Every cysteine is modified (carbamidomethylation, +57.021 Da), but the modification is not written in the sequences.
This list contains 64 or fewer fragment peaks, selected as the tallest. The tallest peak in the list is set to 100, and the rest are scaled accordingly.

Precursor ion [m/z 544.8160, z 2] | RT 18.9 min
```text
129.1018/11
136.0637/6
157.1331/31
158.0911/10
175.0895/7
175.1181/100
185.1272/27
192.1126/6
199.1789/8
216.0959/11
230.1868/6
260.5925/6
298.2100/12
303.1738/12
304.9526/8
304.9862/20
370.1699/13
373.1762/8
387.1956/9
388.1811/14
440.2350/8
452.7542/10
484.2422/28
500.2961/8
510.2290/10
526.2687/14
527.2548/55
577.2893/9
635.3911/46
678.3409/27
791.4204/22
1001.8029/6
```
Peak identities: 175.1181 [y1]; 303.1738 [y2]; 440.2350 [y3]; 577.2893 [y4]; 678.3409 [y5]; 791.4204 [y6]; 452.7542 [y7²⁺]; 185.1272 [b2]; 298.2100 [b3]; 158.0911 [y1-NH3]; 500.2961 [y8-H2O²⁺]; 157.1331 [a2]
Top hit: ALLLTHHQR (prob. 0.99)
Modifications: none
Elemental formula: C48H81N17O12
Theoretical neutral mass: 1087.6251 Da
Mass error: -7.0 ppm
Intensity explained: 49%
Cleavages seen: 7 of 8
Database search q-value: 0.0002
Protein: Zinc finger and SCAN domain-containing protein 26 (Zscan26, Q5RJ54)
Neutral mass: 1087.617 Da

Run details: In terms of species, the sample is from Mus musculus. Recorded for this sample: material: male germ cells; fraction: fraction 5. Digestion enzyme: trypsin. Instrument and fragmentation method: Q Exactive HF, HCD.